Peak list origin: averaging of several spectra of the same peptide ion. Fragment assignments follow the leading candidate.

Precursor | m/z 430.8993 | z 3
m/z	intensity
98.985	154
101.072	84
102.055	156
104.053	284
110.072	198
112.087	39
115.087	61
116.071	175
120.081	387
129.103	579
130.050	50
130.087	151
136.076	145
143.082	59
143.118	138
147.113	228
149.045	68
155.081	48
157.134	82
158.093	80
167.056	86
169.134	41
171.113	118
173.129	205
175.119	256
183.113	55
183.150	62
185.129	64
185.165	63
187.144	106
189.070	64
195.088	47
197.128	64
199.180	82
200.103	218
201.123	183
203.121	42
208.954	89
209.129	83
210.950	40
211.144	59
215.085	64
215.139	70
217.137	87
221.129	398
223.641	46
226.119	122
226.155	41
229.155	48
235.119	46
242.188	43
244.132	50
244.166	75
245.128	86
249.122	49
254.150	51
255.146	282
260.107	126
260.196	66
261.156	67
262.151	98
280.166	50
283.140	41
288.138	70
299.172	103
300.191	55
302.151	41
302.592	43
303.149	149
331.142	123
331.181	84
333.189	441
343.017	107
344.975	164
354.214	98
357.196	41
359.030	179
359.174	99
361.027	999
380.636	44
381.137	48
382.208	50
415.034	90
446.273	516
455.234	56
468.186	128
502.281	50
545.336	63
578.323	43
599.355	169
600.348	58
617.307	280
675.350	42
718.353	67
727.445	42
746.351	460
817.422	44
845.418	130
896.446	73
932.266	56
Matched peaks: 446.273 [y4], 746.351 [b6], 333.189 [y3], 104.053 [M immonium], 617.307 [b5], 175.119 [y1], 102.055 [E immonium], 845.418 [b7], 262.151 [y2], 245.128 [y2-NH3], 158.093 [y1-NH3], 718.353 [a6], 545.336 [y5], 502.281 [b4], 223.641 [y4++], 817.422 [a7], 112.087 [R-NH3 immonium]
Peptide call: MRTLDEVIASR (confident, 99%)
Modified residues: none; Formula: C53H95N17O18S; Monoisotopic mass: 1289.6762 Da; Explained intensity: 25%; Backbone bonds with an ion: 7 of 10

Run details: Source species: Escherichia coli. The fragmentation method was HCD.